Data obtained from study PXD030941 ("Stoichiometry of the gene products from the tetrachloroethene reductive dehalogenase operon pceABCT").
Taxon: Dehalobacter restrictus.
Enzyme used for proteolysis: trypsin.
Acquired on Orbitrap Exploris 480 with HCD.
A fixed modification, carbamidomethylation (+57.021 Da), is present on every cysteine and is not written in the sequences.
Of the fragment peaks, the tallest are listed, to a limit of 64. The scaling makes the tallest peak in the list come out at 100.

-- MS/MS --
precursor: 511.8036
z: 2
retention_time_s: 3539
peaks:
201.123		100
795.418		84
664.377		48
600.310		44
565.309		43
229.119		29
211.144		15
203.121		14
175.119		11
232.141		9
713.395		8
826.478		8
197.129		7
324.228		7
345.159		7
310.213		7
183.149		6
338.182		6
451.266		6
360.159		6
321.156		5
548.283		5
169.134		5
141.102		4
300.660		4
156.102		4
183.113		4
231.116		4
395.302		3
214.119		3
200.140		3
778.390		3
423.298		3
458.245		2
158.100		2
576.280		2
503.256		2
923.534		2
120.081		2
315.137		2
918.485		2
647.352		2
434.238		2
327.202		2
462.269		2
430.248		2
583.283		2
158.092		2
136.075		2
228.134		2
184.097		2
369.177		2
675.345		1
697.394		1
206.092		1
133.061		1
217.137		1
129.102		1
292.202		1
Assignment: VPLLPGVDGR, probability 0.99
PTMs: none; Elemental formula: C46H79N13O13; Precursor error: +0.6 ppm; Bonds covered: 7 of 9; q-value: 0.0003; From protein: Tryptophan--tRNA ligase (trpS, A0A857DHP7); Residues: 185-194; Precursor neutral mass: 1021.593 Da; Residues whose order the peaks leave open: G6-D8
Identified fragments:
y1	175.119
y2	232.141
y5	503.256
y6	600.310
y6^2+	300.660
y7	713.395
y8	826.478
y9	923.534
y9^2+	462.269
b2	197.129
b3	310.213
b4	423.298
y1-NH3	158.092
y6-NH3	583.283
b3-H2O	292.202
a2	169.134
a4	395.302
PLL internal	324.228
PGVD internal	369.177
Another precursor seems to contribute: DIMVNIYR, charge 2, m/z 512.27; its peaks: b2 229.119, y2 338.182, b3 360.159, y3 451.266, y4 565.309, y5 664.377, y6 795.418